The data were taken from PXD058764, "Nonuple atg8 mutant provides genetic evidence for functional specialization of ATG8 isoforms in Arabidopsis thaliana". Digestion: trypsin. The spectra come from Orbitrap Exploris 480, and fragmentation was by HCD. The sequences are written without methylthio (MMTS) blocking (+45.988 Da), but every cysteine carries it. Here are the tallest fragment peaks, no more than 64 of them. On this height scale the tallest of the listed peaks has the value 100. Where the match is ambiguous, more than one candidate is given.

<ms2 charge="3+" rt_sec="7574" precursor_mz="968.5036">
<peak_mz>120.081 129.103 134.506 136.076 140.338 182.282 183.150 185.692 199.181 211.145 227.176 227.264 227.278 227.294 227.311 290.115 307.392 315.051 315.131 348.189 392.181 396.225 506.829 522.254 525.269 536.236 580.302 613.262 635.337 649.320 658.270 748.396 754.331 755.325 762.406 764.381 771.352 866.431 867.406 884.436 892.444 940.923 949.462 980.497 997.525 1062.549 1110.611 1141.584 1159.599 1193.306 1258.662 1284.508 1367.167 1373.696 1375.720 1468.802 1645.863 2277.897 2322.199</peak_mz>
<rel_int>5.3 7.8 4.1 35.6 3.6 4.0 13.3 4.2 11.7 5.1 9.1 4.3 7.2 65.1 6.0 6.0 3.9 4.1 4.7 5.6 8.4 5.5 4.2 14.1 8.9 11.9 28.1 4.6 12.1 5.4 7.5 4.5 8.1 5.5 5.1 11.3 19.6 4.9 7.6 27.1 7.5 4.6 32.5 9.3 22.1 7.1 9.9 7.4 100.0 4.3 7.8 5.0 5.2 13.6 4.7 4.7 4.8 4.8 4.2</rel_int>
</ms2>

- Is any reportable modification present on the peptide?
  No, nothing to report.

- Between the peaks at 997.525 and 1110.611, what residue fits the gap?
  The gap amounts to 113.086; the matching residue is leucine or isoleucine (L/I) at residue mass 113.084.

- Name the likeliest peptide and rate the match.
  {"LINDDEALLIGSYLDVPIGQEISSSGGK": "strong, 85%"}

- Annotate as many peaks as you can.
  [(129.103, "y1-H2O"), (136.076, "immonium Y"), (183.150, "internal-PI-CO"), (199.181, "a2"), (211.145, "internal-PI"), (227.176, "b2"), (315.131, "internal-GQE"), (348.189, "y4"), (392.181, "internal-YLD"), (396.225, "internal-PIGQ"), (522.254, "y6"), (525.269, "internal-PIGQE"), (580.302, "y12++"), (635.337, "y7"), (754.331, "b7-NH3"), (764.381, "y8"), (771.352, "b7"), (866.431, "b8-H2O"), (867.406, "b8-NH3"), (884.436, "b8"), (892.444, "y9"), (949.462, "y10"), (980.497, "b9-NH3"), (997.525, "b9"), (1062.549, "y11"), (1110.611, "b10"), (1141.584, "y12-H2O"), (1159.599, "y12"), (1258.662, "y13"), (1373.696, "y14")]

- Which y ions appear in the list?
  y4, y6, y7, y8, y9, y10, y11, y12, y13 and y14.

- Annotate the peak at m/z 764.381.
  The identity of the m/z 764.381 peak is y8: the last 8 residues (EISSSGGK), charge 1+.